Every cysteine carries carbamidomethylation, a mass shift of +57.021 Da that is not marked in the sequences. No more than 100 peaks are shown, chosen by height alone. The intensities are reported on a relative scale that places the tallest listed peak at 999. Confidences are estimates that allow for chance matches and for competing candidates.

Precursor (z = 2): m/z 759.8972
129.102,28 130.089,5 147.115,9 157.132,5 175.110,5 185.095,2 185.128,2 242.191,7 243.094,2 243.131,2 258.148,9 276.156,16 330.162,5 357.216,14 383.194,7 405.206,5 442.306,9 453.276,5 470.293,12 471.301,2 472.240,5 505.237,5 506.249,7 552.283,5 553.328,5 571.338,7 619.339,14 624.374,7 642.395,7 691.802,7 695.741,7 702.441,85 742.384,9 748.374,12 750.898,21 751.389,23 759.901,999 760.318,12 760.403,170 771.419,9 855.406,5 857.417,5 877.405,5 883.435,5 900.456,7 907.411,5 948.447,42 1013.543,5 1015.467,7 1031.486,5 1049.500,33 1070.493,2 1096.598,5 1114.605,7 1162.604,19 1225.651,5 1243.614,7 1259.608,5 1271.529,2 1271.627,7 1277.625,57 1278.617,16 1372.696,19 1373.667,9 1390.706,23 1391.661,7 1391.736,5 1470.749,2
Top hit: KLDLTAEELTEEK
ID confidence: 99%
Mods: none; Elemental formula: C65H111N15O26; Precursor error: -1.7 ppm; Share of listed intensity explained: 88%; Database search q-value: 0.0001; Stretches of unproven order: none
Fragment assignments: 147.12 y1, 276.16 y2, 405.21 y3, 506.25 y4, 619.34 y5, 748.37 y6, 877.41 y7, 948.45 y8, 1049.50 y9, 1162.60 y10, 1277.63 y11, 1390.71 y12, 242.19 b2, 357.22 b3, 470.29 b4, 571.34 b5, 642.40 b6, 771.42 b7, 900.46 b8, 1013.54 b9, 1114.61 b10, 1372.70 b12, 129.10 y1-H2O, 130.09 y1-NH3, 258.15 y2-H2O, 1031.49 y9-H2O, 1259.61 y11-H2O, 1373.67 y12-NH3, 453.28 b4-NH3, 553.33 b5-H2O, 624.37 b6-H2O, 883.44 b8-NH3, 1096.60 b10-H2O, 1225.65 b11-H2O, 442.31 a4, 750.90 p-H2O²⁺, 751.39 p-NH3²⁺, 759.90 p²⁺, 471.30 b4 iso1, 760.40 p²⁺ iso1, 1278.62 y11 iso1

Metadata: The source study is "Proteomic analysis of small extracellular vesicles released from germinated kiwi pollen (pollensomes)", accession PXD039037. Species: Actinidia chinensis. Recorded for this sample: material: extracellular vesicles from pollen; treatment: germinated pollen; medium: germination medium (10% sucrose, boric acid, calcium nitrate). Peptides were produced with trypsin as the protease. Instrument used: TripleTOF 6600.